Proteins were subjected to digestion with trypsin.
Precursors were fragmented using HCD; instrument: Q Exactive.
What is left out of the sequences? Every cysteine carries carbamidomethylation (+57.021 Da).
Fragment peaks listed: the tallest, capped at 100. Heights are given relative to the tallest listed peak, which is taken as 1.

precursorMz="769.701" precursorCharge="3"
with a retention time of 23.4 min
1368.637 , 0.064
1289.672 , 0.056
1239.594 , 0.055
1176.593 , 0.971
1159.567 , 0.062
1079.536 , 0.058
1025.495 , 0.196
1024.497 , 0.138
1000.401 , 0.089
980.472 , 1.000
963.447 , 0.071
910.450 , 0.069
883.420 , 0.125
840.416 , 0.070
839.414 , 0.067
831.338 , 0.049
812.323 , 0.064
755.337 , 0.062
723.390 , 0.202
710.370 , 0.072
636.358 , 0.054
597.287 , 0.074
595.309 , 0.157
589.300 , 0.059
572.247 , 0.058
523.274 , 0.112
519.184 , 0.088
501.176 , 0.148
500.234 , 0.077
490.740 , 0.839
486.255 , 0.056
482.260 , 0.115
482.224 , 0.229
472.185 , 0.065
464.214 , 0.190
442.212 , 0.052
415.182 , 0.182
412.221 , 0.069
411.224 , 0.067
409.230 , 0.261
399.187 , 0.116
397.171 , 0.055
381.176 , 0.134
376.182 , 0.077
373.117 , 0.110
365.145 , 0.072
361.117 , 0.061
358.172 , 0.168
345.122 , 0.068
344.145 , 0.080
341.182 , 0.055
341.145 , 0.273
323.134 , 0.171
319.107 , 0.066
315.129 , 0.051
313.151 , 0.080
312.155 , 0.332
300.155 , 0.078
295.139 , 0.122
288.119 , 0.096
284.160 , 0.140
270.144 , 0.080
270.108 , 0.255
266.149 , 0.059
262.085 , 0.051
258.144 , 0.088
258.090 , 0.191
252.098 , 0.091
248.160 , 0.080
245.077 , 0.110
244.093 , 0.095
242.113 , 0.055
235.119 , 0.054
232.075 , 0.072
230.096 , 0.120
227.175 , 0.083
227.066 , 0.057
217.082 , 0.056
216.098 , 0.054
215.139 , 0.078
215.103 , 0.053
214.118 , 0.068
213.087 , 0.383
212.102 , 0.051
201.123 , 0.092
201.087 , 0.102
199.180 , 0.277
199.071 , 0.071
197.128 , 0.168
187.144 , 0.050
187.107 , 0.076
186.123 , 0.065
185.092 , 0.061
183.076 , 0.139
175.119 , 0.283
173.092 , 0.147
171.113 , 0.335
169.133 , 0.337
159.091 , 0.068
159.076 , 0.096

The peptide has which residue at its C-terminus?
R, that is, arginine.

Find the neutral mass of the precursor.
The calculation (m/z − 1.00728) × 3 returns 2306.081 Da.

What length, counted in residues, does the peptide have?
Residue count: 21.

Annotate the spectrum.
y1 (175.119) | y3 (409.230) | y4 (523.274) | y5 (636.358) | y6 (723.390) | y7 (883.420) | y7²⁺ (442.212) | y8 (980.472) | y8²⁺ (490.740) | y9 (1079.536) | y10 (1176.593) | y11 (1289.672) | b2 (201.087) | b3 (288.119) | b5 (519.184) | y8-NH3 (963.447) | y8-NH3²⁺ (482.224) | y10-NH3 (1159.567) | b2-H2O (183.076) | b3-H2O (270.108) | b4-H2O (341.145) | b5-H2O (501.176) | b8-H2O (812.323) | b10-H2O (1000.401) | a2 (173.092) | int(AS) (159.076) | int(PV-CO) (169.133) | int(PD-CO) (185.092) | int(VS) (187.107) | int(TI-CO) (187.144) | int(PV) (197.128) | int(SL) (201.123) | int(NP) (212.102) | int(PD) (213.087) | int(DV) (215.103) | int(TI) (215.139) | int(CP-CO) (230.096) | int(AC) (232.075) | int(PH) (235.119) | int(CP) (258.090) | int(PDV) (312.155) | int(SAC) (319.107) | int(PCS) (345.122) | int(CPD) (373.117) | int(PDVS) (399.187) | int(SLNP) (412.221) | int(CPDV) (472.185) | int(PDVST) (500.234) | int(PCSLN) (572.247)

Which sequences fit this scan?
EASACPDVSTIPVPCSLNPHR (0.99)

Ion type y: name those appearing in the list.
y1, y3, y4, y5, y6, y7, y8, y9, y10 and y11.